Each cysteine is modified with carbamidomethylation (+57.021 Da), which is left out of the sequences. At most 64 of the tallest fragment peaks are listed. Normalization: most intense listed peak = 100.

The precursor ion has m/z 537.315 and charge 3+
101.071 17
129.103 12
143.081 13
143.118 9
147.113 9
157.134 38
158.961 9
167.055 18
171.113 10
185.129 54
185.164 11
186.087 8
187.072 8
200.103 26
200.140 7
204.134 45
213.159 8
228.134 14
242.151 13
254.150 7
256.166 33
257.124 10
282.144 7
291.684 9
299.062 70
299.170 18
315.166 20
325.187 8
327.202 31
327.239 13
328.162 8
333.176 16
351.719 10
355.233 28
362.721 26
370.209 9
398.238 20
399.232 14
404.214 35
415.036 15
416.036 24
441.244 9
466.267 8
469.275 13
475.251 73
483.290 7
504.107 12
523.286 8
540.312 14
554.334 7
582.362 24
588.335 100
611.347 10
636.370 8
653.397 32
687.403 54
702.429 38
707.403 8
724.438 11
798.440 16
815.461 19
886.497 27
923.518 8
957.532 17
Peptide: IAAVINAAAQVIAAEGK
Reliability: confident
Modified residues: none
Molecular formula: C71H124N20O22
Share of listed intensity explained: 74%
Bonds covered: 14 of 16
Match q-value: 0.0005
Organism: Burkholderia thailandensis
Precursor neutral mass: 1608.923 Da
Residues whose order the peaks leave open: I1-A2, I5-N6
Fragment assignments: 101.071 [Imm-Q]; 129.103 [y1-H2O]; 143.081 [AA internal]; 143.118 [AV-CO internal]; 147.113 [y1]; 157.134 [a2]; 171.113 [AV internal]; 185.129 [b2]; 185.164 [VI-CO internal]; 186.087 [NA internal]; 187.072 [EG internal]; 200.103 [AQ internal]; 200.140 [IN-CO internal]; 204.134 [y2]; 213.159 [VI internal]; 228.134 [IN internal]; 242.151 [AAV internal]; 256.166 [b3]; 257.124 [NAA internal]; 299.170 [INA internal]; 315.166 [y3-H2O]; 327.202 [VIN internal]; 327.239 [a4]; 328.162 [NAAA internal]; 333.176 [y3]; 355.233 [b4]; 370.209 [INAA internal]; 398.238 [AVIN internal]; 399.232 [y8-H2O²⁺]; 404.214 [y4]; 475.251 [y5]; 582.362 [b6]; 588.335 [y6]; 636.370 [b7-NH3]; 653.397 [b7]; 687.403 [y7]; 707.403 [b8-NH3]; 724.438 [b8]; 798.440 [y8-NH3]; 815.461 [y8]; 886.497 [y9]; 957.532 [y10]

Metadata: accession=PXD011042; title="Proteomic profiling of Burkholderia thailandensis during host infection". Species in the dataset: Homo sapiens and Burkholderia thailandensis. Experimental condition: extract: total lysate (input); fraction: gel band 9. Peptides were generated by digestion with trypsin. The instrument used was Q Exactive.